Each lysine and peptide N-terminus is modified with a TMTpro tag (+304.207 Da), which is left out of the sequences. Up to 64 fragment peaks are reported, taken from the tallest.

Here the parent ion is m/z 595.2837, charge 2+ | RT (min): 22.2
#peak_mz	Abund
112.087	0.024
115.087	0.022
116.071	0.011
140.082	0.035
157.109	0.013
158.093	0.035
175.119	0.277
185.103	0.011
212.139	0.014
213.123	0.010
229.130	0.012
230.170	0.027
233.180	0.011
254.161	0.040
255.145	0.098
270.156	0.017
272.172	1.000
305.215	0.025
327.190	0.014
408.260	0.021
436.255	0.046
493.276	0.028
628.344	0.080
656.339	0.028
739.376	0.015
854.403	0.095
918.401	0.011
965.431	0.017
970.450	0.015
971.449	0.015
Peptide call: MGYM(+15.99)DPR
Chance of being right: 0.99
PTMs: oxidation on M4
Calculated mass: 1188.5592 Da
Precursor error: -5.3 ppm
Cleavages seen: 5 of 6
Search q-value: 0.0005
Protein match: Splicing factor, proline- and glutamine-rich (SFPQ, P23246)
Protein positions: 600-606
Explained peaks:
immonium R-NH3	112.087
y1-H2O+	157.109
y1-NH3+	158.093
y1+	175.119
y2-H2O+	254.161
y2-NH3+	255.145
y2+	272.172
tag ion	305.215
a1+	408.260
b1+	436.255
b2+	493.276
a3+	628.344
b3+	656.339
b4-CH4SO+	739.376
b5-CH4SO+	854.403
b5+	918.401

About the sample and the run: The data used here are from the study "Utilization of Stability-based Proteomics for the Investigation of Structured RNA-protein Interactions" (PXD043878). The sample derives from Homo sapiens. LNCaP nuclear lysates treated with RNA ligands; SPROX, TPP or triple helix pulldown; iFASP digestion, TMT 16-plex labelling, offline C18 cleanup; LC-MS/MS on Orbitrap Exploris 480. Sample details: strain: LNCaP; material: nuclear lysate. Cleavage enzyme: trypsin. Precursors were fragmented using HCD; instrument: Orbitrap Exploris 480.